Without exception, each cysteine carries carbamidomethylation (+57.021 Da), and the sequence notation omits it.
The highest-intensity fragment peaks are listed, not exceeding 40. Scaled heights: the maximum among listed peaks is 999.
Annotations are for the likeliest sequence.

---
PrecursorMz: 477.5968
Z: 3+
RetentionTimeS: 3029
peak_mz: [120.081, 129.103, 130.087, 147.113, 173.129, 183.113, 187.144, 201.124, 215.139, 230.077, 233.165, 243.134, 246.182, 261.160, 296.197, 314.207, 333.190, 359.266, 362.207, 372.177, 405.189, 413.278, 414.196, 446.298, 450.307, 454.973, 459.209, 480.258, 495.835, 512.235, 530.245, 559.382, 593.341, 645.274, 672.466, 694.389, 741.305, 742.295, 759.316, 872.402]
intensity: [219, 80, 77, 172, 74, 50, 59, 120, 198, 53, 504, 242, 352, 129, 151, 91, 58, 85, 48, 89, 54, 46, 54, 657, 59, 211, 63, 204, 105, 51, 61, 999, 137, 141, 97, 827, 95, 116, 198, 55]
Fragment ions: 129.103 = y1-H2O; 130.087 = y1-NH3; 147.113 = y1; 173.129 = int LS-CO; 183.113 = int LS-H2O; 201.124 = int LS; 215.139 = a2; 230.077 = int DN; 243.134 = b2; 246.182 = y2; 296.197 = int ILS-H2O; 314.207 = int ILS; 359.266 = y3; 372.177 = b3; 413.278 = int LSIV; 414.196 = int ADNI; 446.298 = y4; 459.209 = b4; 512.235 = b5-H2O; 530.245 = b5; 559.382 = y5; 645.274 = b6; 672.466 = y6; 741.305 = b7-H2O; 742.295 = b7-NH3; 759.316 = b7; 872.402 = b8
Putative peptide: LEESADNILSIVK
Reliability: 99%
PTMs: none; Chemical formula: C62H107N15O23; Calculated monoisotopic mass: 1429.7664 Da; Explained intensity: 63%; Taxon: Homo sapiens; Observed mass: 1429.769 Da; Order taken from the database: L1-E2

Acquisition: The sample was obtained from Homo sapiens. The digesting enzyme was trypsin. Which fragmentation method? HCD.